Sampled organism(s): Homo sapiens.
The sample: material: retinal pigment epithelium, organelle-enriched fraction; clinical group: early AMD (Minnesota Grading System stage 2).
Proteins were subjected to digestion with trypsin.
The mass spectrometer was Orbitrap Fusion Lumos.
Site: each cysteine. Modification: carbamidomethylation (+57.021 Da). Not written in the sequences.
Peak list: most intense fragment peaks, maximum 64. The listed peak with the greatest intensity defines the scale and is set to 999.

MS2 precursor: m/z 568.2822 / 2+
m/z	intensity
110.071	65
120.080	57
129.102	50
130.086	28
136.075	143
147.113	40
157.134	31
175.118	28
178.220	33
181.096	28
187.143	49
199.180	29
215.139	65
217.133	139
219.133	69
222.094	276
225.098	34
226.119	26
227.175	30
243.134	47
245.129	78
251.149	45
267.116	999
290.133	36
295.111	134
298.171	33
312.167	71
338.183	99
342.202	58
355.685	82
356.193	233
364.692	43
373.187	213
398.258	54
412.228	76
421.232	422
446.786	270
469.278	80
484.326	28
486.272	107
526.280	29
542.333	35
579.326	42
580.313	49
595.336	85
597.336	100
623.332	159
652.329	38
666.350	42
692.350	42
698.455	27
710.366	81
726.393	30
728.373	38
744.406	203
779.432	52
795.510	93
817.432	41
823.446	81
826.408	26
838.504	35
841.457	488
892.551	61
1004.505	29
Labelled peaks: 110.071 -> immonium H; 120.080 -> immonium F; 136.075 -> immonium Y; 217.133 -> PF-CO internal; 219.133 -> y2; 225.098 -> HS internal; 245.129 -> PF internal; 251.149 -> IH internal; 267.116 -> a2; 295.111 -> b2; 338.183 -> y3-H2O; 356.193 -> y3; 373.187 -> PFQ internal; 412.228 -> y7-H2O²⁺; 421.232 -> y7²⁺; 469.278 -> y4; 486.272 -> PFQI internal; 526.280 -> FQIH internal; 579.326 -> y5-H2O; 580.313 -> y5-NH3; 597.336 -> y5; 623.332 -> PFQIH internal; 710.366 -> PFQIHS internal; 726.393 -> y6-H2O; 744.406 -> y6; 823.446 -> y7-H2O; 841.457 -> y7
Peptide: MYPFQIHSI
Assignment confidence: 99%
Alternative assignments: nothing close
Modified residues: none
Formula: C54H78N12O13S
Error: -3.0 ppm
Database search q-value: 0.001
Precursor neutral mass: 1134.550 Da